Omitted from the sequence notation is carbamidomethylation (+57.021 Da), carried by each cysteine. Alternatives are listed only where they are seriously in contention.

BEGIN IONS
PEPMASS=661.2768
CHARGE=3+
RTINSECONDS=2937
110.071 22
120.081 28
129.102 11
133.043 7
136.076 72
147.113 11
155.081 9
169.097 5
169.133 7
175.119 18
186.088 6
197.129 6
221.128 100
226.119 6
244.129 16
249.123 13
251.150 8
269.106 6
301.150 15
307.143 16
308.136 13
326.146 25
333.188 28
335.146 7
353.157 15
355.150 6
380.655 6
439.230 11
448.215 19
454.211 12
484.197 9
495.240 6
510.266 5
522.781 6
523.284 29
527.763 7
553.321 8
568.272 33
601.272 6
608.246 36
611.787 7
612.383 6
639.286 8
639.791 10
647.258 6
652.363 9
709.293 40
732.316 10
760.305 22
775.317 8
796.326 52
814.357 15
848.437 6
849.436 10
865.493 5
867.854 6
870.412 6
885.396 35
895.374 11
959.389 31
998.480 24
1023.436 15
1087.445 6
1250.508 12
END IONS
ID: TFSQHMYQYSTCDSAR [0.99]
Modified residues: only the fixed ones
Formula: C83H120N24O29S2
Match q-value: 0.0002
From protein: Glycoside hydrolase, superfamily (A0A0F7SG95)
Position in protein: 283-298
Neutral mass: 1980.809 Da
Peak annotations: 110.071 (imm H); 120.081 (imm F); 133.043 (imm C(cam)); 136.076 (imm Y); 175.119 (y(1)); 221.128 (a(2)); 249.123 (b(2)); 269.106 (internal HM); 333.188 (y(3)); 335.146 (internal SQH-H2O); 353.157 (internal SQH); 355.150 (y(6) 2+); 448.215 (y(4)); 484.197 (internal SQHM); 601.272 (b(5)); 608.246 (y(5)); 709.293 (y(6)); 732.316 (b(6)); 796.326 (y(7)); 895.374 (b(7)); 959.389 (y(8)); 1023.436 (b(8)); 1087.445 (y(9)); 1250.508 (y(10))

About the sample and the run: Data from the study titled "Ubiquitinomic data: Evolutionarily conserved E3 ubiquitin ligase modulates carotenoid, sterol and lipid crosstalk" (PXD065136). Taxonomy: Phaffia rhodozyma. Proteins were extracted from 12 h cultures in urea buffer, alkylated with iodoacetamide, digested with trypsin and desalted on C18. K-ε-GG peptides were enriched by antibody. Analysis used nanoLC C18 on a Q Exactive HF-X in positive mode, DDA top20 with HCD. Sample conditions: strain: CBS 6938; genotype: wild type; material: cells; time: 12 h culture; extract: K-ε-GG ubiquitin remnant peptide enrichment. The protein sample was treated with trypsin for digestion. The measurements used Q Exactive HF-X as the mass spectrometer and HCD for fragmentation.